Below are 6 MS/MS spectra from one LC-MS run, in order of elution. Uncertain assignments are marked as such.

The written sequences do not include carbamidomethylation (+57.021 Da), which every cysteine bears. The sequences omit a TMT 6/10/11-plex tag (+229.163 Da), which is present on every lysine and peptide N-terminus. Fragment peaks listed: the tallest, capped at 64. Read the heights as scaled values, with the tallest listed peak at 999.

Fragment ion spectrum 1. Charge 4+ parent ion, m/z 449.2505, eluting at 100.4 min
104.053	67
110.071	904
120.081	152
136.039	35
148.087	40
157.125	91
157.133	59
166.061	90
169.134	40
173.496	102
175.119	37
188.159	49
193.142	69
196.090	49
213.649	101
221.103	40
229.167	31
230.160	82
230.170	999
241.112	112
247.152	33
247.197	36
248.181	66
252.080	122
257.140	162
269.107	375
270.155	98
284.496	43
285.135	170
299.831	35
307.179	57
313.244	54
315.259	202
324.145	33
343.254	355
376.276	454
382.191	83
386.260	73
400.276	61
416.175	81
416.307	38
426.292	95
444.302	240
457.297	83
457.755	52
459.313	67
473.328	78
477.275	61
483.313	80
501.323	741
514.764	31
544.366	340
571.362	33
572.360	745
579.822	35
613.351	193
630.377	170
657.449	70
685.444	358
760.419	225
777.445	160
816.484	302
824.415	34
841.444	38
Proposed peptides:
* LTGAIMHYGNMK - toss-up
* LTGAIMHFGNM(+15.99)K - long shot
Observed mass: 1792.973 Da
Assignments under the best match:
230.17 tag ion
110.07 immonium H
572.36 b4
501.32 b3
376.28 y1
269.11 internal MH
685.44 b5
343.25 b1
544.37 a4
816.48 b6
444.30 b2
315.26 a1
241.11 internal MH-28
426.29 b2-18
382.19 internal IMH
483.31 b3-18
473.33 a3
657.45 a5
104.05 immonium M
477.28 b7(2+)
416.31 a2
841.44 y5
824.42 y5-17

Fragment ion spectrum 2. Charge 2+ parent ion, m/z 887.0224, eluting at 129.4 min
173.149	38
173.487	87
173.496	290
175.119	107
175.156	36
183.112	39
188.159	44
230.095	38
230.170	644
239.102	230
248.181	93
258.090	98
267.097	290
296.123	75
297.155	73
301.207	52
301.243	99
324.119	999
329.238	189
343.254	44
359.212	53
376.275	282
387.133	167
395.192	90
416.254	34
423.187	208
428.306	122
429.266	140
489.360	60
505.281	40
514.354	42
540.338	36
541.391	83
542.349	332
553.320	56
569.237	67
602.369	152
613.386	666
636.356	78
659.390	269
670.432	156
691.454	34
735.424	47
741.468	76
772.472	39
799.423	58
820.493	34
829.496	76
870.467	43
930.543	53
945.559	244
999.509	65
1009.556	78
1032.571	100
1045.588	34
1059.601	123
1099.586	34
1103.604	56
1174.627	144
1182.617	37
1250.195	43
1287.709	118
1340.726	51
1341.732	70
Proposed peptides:
* VVLEAPDETTLK - near certain
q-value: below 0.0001 | Observed mass: 1772.030 Da | Residues whose order the peaks leave open: P6-D7
Assignments:
230.17 tag ion
376.28 y1
329.24 b1
670.43 b4
428.31 b2
1032.57 y7
301.24 a1
541.39 b3
741.47 b5
489.36 y2
1103.60 y8
691.45 y4
820.49 y5

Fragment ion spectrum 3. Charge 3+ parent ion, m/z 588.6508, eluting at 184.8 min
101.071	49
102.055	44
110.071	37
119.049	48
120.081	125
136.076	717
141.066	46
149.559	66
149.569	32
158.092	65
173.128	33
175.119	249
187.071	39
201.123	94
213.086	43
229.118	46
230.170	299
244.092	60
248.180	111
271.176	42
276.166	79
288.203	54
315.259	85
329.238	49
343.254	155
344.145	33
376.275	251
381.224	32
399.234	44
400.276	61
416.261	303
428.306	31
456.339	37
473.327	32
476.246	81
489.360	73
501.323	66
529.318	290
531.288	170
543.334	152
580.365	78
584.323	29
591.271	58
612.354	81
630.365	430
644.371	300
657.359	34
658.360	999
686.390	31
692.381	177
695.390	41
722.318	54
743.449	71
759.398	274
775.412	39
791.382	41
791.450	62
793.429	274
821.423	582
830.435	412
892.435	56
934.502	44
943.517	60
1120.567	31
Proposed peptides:
* IGEEYIADLDQLR - near certain
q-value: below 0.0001 | Observed mass: 1762.931 Da | Residues whose order the peaks leave open: none
Assignments:
658.36 b4
136.08 immonium Y
821.42 b5
830.44 y7
416.26 y3
644.37 y5
230.17 tag ion
529.32 b3
793.43 a5
759.40 y6
175.12 y1
531.29 y4
343.25 b1
201.12 internal DL-28
315.26 a1
501.32 a3
158.09 y1-17
400.28 b2
244.09 internal DQ
943.52 y8
288.20 y2
101.07 immonium Q
229.12 internal DL
102.06 immonium E
934.50 b6
399.23 y3-17
271.18 y2-17
187.07 internal GE
344.15 internal DLD
1120.57 b8
Probable co-eluting peptide: VVDSLQTSLDAETR (3+, m/z 588.32): y2 276.17, b2 428.31, y4 476.25, b3 543.33, y5 591.27, b4 630.37, b5 743.45, y8 892.44

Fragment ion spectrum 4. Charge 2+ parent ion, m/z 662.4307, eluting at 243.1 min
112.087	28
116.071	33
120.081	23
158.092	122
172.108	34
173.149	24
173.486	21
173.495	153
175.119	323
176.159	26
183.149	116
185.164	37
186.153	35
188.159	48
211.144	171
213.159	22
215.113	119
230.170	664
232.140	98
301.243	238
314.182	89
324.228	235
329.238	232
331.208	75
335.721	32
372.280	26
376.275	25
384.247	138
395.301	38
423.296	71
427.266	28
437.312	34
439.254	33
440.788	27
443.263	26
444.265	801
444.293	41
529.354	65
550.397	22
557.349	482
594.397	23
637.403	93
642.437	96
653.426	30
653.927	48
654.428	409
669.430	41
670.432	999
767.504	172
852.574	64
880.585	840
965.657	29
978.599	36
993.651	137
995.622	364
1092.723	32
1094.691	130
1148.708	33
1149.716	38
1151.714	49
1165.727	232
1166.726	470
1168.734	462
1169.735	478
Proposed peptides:
* VDLLPLLVGR - near certain
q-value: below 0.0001 | Observed mass: 1322.847 Da | Residues whose order the peaks leave open: P5-L6
Assignments:
670.43 b4
444.27 b2
230.17 tag ion
557.35 b3
654.43 y6
995.62 y9
175.12 y1
301.24 a1
324.23 internal LLP
329.24 b1
211.14 internal LP
993.65 b7
158.09 y1-17
215.11 y2-17
183.15 internal LP-28
232.14 y2
642.44 a4
637.40 y6-17
314.18 y3-17
331.21 y3
423.30 internal PLLV
529.35 a3
444.29 y4
185.16 internal LV-28
978.60 y9-17
437.31 internal LLPL
439.25 internal DLLP
1092.72 b8
653.43 p-18(2+)
965.66 a7
427.27 y4-17
112.09 immonium R-17
213.16 internal LV

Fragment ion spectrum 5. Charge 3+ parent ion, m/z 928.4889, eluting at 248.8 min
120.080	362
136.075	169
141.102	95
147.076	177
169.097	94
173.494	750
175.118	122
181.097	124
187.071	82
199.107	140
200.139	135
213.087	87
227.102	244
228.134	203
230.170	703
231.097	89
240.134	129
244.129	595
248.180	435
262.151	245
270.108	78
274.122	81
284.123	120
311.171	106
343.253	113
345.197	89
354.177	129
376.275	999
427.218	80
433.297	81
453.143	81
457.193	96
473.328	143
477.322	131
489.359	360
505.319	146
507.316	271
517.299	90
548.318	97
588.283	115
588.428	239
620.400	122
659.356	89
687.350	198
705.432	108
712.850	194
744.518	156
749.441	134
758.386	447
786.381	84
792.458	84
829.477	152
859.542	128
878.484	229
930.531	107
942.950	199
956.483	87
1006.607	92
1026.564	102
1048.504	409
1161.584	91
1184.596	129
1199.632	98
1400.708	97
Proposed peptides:
* DENVAPTVEFGPEYFDGVVIK - near certain
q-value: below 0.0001 | Observed mass: 2782.445 Da | Residues whose order the peaks leave open: E2-N3, P6-T7, V8-E9, F10-Y14, G17-V18
Assignments:
376.28 y1
230.17 tag ion
758.39 b5
120.08 immonium F
489.36 y2
588.43 y3
687.35 b4
136.08 immonium Y
744.52 y5
1184.60 b9
859.54 y6
284.12 internal GPE
588.28 b3
1006.61 y7
659.36 a4
345.20 b1
956.48 b7
427.22 internal PTVE

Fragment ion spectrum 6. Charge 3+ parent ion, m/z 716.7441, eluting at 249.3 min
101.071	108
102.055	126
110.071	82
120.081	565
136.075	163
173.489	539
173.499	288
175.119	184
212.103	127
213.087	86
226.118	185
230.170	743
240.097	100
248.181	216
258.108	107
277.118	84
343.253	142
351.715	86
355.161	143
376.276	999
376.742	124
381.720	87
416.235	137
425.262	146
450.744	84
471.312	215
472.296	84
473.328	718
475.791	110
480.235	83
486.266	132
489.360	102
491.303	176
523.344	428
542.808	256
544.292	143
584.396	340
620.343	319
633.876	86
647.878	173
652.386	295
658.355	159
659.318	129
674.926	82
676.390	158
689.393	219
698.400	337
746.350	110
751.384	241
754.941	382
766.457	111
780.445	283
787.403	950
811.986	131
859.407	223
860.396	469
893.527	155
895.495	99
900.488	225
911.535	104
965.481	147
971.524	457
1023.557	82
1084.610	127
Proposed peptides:
* LQLPTETLQELLDLHR - very likely
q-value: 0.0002 | Observed mass: 2147.210 Da | Residues whose order the peaks leave open: P4-E6, T7-L8, L11-D13, L14-H15
Assignments:
230.17 tag ion
584.40 b3
471.31 b2
175.12 y1
893.53 b6-18
425.26 y3
343.25 b1
102.06 immonium E
766.46 y6
101.07 immonium Q
911.54 b6
895.50 y7
1023.56 y8
110.07 immonium H
Probable co-eluting peptide: ELADEIALVDVMEDK (3+, m/z 716.72): y1 376.28, b2 472.30, y2 491.30, y3 620.34, y4 751.38, b5 787.40, b6 900.49, y6 965.48, b7 971.52, b8 1084.61

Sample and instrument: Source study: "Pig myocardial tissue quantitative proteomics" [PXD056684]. Species of origin: Sus scrofa domesticus. Experimental condition: strain: Large White; material: myocardial tissue. enzyme=trypsin. MS2 spectra: HCD, acquired on Orbitrap Fusion.